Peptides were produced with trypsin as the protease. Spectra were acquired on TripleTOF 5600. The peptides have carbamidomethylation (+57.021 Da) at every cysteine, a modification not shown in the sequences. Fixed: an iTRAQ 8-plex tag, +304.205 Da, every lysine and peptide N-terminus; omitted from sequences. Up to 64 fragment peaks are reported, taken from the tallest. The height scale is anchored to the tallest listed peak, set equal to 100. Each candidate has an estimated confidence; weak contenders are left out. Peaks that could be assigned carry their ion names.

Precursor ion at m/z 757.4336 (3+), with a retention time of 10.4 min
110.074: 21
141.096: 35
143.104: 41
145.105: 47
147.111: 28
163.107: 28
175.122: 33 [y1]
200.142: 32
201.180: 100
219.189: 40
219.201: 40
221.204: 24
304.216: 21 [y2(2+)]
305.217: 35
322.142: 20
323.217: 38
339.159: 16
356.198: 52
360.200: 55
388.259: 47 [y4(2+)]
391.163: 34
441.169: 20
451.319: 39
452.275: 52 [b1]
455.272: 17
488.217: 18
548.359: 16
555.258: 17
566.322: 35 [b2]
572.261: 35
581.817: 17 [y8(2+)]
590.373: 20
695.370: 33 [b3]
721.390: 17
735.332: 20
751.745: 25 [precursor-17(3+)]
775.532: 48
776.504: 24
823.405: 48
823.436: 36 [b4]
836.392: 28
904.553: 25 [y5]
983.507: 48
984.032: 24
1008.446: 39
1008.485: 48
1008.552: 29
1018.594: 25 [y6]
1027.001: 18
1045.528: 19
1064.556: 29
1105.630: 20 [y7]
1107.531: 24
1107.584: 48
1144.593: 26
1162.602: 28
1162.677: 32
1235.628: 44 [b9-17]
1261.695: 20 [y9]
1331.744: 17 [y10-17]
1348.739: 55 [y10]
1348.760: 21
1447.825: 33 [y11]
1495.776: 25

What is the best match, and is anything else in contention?
FNEQVSVGSNEPAKR
Assignment confidence: secure

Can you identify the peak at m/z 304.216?
m/z 304.216 is identified as y2(2+), representing the last 2 residues (KR), charge 2+.

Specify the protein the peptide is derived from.
SAP domain-containing protein (Ahy_A10g050154, A0A445B8P8), residues 458 to 472 (shared; other genes: 1).

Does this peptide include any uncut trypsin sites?
1, on the C-terminal side of K14.

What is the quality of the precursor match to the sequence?
Calculated m/z: 757.4165; error: +22.6 ppm.